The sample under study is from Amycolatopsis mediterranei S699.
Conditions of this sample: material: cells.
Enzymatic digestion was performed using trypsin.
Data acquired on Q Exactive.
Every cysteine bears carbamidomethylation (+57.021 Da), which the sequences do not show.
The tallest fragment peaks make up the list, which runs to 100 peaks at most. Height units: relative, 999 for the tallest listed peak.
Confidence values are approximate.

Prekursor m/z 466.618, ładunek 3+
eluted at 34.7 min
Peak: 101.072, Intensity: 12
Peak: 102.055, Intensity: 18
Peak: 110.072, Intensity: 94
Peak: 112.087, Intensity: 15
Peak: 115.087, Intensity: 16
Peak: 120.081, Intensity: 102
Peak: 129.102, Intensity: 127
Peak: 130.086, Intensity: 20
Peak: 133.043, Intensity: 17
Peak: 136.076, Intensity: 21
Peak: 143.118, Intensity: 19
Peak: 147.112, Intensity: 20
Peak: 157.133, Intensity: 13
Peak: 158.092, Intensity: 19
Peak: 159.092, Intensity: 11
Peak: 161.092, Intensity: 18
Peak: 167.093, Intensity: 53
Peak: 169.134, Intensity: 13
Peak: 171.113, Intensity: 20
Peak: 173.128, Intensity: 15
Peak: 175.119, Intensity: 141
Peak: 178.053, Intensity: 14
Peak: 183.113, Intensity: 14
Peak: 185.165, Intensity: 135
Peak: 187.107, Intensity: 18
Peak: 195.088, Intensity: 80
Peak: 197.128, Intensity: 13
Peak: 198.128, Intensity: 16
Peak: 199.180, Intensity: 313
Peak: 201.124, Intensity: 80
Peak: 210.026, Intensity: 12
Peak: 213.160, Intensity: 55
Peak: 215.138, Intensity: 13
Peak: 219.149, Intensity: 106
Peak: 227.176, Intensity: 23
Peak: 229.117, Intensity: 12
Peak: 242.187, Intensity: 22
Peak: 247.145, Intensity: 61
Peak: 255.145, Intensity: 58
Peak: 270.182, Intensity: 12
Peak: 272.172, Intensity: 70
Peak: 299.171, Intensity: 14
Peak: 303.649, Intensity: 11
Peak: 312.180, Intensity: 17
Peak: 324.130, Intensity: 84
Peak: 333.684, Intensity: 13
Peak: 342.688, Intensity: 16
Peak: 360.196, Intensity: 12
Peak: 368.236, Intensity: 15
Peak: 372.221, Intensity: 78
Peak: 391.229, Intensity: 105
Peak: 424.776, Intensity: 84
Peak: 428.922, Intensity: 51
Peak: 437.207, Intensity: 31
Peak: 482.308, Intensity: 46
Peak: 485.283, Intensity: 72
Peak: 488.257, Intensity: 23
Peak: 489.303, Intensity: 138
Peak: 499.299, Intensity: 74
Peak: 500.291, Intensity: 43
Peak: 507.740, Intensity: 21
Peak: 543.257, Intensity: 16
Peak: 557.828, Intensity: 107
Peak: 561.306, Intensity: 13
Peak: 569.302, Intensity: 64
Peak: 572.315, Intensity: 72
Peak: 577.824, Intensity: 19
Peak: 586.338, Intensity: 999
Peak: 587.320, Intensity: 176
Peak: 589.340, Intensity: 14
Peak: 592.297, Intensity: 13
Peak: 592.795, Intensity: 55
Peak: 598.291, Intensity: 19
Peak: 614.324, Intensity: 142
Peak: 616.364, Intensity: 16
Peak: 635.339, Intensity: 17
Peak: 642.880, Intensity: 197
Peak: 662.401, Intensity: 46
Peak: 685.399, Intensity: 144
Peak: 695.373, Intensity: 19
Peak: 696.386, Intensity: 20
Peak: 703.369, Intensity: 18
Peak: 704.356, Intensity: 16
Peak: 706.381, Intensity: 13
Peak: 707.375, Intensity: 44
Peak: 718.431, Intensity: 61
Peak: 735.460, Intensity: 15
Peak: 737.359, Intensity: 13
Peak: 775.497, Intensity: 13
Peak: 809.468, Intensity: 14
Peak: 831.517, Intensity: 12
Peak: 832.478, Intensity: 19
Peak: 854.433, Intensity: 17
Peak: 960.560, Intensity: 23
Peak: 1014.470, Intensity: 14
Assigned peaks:
175.119 y(1) +R
272.172 y(2) +P
482.308 y(4) +PI
735.460 y(6) +PR
368.236 y(6)²⁺
424.776 y(7)²⁺ +I
489.303 y(8)²⁺ +E
557.828 y(9)²⁺ +H
372.221 y(9)³⁺
586.338 y(10)²⁺ +G
391.229 y(10)³⁺
642.880 y(11)²⁺ +I
428.922 y(11)³⁺
227.176 b(2) +LI
158.092 y(1)-NH3
255.145 y(2)-NH3
718.431 y(6)-NH3
831.517 y(7)-NH3
960.560 y(8)-NH3
577.824 y(10)-NH3²⁺
199.180 a(2)
143.118 int. IG-CO
167.093 int. GH-CO
171.113 int. IG
195.088 int. GH
324.130 int. GHE
102.055 immonium E
110.072 immonium H
112.087 immonium R-NH3
Peptide call: LIGHEIPRPIPR, 99%
Mods: none
Molecular formula: C64H108N20O15
Calculated monoisotopic mass: 1396.8303 Da
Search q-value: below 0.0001
Measured neutral mass: 1396.832 Da